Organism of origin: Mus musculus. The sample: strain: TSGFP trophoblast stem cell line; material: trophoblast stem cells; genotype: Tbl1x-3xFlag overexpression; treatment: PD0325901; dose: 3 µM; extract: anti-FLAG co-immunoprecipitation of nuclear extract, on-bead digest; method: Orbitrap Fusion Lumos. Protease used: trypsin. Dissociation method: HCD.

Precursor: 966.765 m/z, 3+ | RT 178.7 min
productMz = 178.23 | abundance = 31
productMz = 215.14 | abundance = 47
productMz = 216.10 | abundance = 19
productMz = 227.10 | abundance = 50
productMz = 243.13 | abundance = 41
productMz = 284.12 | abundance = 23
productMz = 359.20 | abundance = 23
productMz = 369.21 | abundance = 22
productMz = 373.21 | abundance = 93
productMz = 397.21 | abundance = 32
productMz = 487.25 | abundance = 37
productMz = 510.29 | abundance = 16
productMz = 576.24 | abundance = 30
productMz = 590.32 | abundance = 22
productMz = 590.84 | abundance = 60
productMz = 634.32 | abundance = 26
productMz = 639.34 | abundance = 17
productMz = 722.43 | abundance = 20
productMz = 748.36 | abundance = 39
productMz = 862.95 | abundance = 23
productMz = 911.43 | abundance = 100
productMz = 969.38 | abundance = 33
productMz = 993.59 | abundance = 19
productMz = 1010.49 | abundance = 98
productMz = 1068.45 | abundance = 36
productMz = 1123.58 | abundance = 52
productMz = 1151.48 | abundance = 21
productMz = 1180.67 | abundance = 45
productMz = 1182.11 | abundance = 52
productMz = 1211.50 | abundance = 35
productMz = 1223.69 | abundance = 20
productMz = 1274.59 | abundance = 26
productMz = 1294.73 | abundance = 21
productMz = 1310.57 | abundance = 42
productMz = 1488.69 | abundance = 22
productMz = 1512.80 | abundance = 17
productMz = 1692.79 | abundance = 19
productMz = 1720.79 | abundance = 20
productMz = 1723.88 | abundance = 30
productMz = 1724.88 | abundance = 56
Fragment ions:
  911.43 y7
  1010.49 y8
  373.21 y3
  1123.58 y9
  227.10 internal EP
  215.14 a2
  1310.57 b11
  243.13 b2
  748.36 y6
  487.25 y4
  1211.50 b10
  634.32 y5
  216.10 internal SQ
Best candidate: LEPEPHFDDMVTC(+45.99)SQIVYNFNPEK, highly likely
Mods: methylthio (MMTS) blocking on C13
Explained intensity: 47%
Cleavages seen: 10 of 23
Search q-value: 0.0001
Source protein: Probable helicase senataxin (Setx, A2AKX3)
Protein positions: 340-363
Residues whose order the peaks leave open: L1-E2, P3-M10, T12-Q15, P22-K24